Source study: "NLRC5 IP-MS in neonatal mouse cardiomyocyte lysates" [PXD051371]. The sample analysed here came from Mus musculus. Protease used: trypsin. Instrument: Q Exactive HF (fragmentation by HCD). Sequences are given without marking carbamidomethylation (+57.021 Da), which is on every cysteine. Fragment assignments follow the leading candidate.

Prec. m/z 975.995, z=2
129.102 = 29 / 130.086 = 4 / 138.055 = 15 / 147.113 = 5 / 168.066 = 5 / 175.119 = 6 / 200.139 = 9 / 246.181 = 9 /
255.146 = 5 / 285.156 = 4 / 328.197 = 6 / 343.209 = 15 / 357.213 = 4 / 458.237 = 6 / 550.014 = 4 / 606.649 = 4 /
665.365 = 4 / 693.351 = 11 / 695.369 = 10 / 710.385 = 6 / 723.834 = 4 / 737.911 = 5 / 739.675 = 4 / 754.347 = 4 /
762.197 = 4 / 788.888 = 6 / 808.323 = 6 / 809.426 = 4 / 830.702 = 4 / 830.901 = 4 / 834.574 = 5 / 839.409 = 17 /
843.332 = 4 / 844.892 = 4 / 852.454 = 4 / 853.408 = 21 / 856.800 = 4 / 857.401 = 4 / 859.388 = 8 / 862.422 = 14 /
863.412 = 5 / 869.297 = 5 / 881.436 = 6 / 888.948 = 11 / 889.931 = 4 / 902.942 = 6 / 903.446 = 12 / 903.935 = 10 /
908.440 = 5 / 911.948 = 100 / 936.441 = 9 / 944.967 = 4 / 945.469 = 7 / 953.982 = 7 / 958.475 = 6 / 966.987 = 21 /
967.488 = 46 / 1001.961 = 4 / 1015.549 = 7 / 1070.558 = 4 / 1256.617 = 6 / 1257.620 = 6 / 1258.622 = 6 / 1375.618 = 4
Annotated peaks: 147.11 is y1, 246.18 is y2, 1015.55 is y9, 200.14 is b2, 328.20 is b3, 693.35 is b6, 936.44 is b8, 788.89 is b14^2, 853.41 is b15^2, 902.94 is b16^2, 129.10 is y1-H2O, 130.09 is y1-NH3, 357.21 is y3-H2O, 844.89 is b15-NH3^2, 908.44 is a8, 966.99 is parent-H2O^2, 967.49 is parent-NH3^2
Shortlist: {"AKQTLENERGELANEVK with a sodium ion in place of a proton (+21.982 Da) (unlocalised)": "about even, 40%"}
Precursor neutral mass: 1949.975 Da